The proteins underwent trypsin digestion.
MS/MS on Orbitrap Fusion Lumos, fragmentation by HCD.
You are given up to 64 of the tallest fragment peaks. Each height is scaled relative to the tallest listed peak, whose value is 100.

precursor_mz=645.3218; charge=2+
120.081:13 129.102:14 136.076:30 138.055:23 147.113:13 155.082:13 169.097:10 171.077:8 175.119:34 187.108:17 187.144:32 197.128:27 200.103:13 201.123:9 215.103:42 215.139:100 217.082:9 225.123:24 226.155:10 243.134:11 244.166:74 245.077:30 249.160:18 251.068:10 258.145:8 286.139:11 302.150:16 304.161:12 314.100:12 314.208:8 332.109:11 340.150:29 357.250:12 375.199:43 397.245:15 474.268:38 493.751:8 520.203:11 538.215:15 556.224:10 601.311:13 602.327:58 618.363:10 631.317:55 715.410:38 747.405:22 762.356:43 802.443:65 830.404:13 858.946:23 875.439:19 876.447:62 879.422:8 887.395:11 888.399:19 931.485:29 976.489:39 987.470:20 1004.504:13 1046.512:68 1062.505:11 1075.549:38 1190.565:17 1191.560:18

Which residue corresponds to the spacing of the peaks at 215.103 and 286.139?
Gap: 71.036 | Match: alanine (A) | Residue mass: 71.037

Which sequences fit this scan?
VDAQEENFLPK 0.99

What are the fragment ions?
147.113  y1
244.166  y2
357.250  y3
618.363  y5
747.405  y6
876.447  y7
1004.504  y8
1075.549  y9
1190.565  y10
215.103  b2
286.139  b3
129.102  y1-H2O
226.155  y2-H2O
987.470  y8-NH3
493.751  y8-H2O^2+
187.108  a2
258.145  a3
520.203  int. EENF
120.081  imm(F)
1191.560  y10 iso1